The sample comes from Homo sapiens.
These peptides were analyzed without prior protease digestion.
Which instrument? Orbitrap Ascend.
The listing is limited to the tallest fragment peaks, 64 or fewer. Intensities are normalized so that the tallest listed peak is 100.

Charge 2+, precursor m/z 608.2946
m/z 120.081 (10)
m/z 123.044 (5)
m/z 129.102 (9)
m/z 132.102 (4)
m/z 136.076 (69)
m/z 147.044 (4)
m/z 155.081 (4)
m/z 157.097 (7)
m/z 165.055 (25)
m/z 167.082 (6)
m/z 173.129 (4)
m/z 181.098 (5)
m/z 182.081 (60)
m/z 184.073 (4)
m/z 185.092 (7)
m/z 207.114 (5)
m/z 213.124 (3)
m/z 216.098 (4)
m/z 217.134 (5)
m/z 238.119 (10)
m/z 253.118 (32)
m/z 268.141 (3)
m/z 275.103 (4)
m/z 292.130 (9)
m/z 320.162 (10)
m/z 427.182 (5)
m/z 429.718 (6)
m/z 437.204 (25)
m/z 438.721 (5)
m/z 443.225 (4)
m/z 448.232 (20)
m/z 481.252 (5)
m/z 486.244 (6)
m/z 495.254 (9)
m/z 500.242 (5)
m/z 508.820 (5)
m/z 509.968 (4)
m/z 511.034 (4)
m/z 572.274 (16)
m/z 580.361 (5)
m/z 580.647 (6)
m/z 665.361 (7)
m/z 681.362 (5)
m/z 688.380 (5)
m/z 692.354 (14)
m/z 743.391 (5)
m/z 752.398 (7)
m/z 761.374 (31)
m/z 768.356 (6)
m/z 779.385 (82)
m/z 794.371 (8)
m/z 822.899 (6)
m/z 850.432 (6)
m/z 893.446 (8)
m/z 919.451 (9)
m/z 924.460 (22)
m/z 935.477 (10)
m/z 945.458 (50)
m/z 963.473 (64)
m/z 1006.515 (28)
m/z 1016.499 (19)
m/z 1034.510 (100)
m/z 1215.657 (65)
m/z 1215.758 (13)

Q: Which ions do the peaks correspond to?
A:
y1 +Y	182.081
y2 +A	253.118
y4 +PS	437.204
y7 +PFS	768.356
y8 +R	924.460
b2 +YQ	292.130
b3 +R	448.232
b5 +PF	692.354
b6 +S	779.385
b7++ +P	438.721
b8 +S	963.473
b9 +A	1034.510
b2-NH3	275.103
b6-H2O	761.374
b7-H2O++	429.718
b8-H2O	945.458
b9-H2O	1016.499
a8	935.477
a9	1006.515
internal-SP-CO	157.097
internal-SP-H2O	167.082
internal-SP	185.092
F immonium	120.081
Y immonium	136.076

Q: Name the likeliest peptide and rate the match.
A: YQRPFSPSAY
How sure: 99%

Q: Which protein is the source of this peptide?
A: Sorbin and SH3 domain-containing protein 2 (SORBS2, O94875), residues 4 to 13.